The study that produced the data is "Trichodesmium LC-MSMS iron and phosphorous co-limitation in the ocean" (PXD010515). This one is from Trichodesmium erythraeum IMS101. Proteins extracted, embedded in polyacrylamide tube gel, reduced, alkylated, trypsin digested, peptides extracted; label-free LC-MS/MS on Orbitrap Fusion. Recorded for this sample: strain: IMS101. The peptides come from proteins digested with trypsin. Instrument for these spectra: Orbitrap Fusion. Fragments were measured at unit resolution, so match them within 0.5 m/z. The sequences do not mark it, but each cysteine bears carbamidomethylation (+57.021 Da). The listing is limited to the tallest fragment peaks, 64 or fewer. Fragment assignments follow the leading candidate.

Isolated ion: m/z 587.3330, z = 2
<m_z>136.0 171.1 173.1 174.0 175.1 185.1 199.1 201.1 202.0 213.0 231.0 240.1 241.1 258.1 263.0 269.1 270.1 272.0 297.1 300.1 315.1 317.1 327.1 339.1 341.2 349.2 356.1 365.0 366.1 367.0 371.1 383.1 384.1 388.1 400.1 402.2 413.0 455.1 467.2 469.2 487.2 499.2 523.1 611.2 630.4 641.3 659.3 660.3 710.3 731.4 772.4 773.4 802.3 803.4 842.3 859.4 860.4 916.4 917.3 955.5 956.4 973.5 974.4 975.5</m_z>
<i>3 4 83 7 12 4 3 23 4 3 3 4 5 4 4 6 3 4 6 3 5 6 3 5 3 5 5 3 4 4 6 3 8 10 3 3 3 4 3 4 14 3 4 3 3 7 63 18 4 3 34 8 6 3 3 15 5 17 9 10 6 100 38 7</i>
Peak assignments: a(2) = 173.1, y(1) = 175.1, b(2) = 201.1, b(3)-H2O = 240.1, b(3) = 258.1, b(4)-H2O = 297.1, y(3)-NH3 = 300.1, b(4) = 315.1, y(3) = 317.1, y(4)-NH3 = 371.1, b(5)-H2O = 384.1, y(4) = 388.1, b(5) = 402.2, y(5)-H2O = 469.2, y(5) = 487.2, y(7)-H2O = 641.3, y(7) = 659.3, y(7) 13C = 660.3, y(8) = 772.4, y(8) 13C = 773.4, y(9) = 859.4, y(9) 13C = 860.4, y(10) = 916.4, y(10) 13C = 917.3, y(11)-H2O = 955.5, y(11) = 973.5, y(11) 13C = 974.4
Best hit: SLGGSIATVAAAR (prob. 99%)
Mods: none | Elemental formula: C49H88N16O17 | Share of listed intensity explained: 78% | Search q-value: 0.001 | Protein match: Lipase, class 3 (Tery_1685, Q114W8) | Protein positions: 145-157 | Measured neutral mass: 1172.651 Da | Termini: one end was not made by the enzyme | Order not shown by the fragments: S1-L2, A7-T8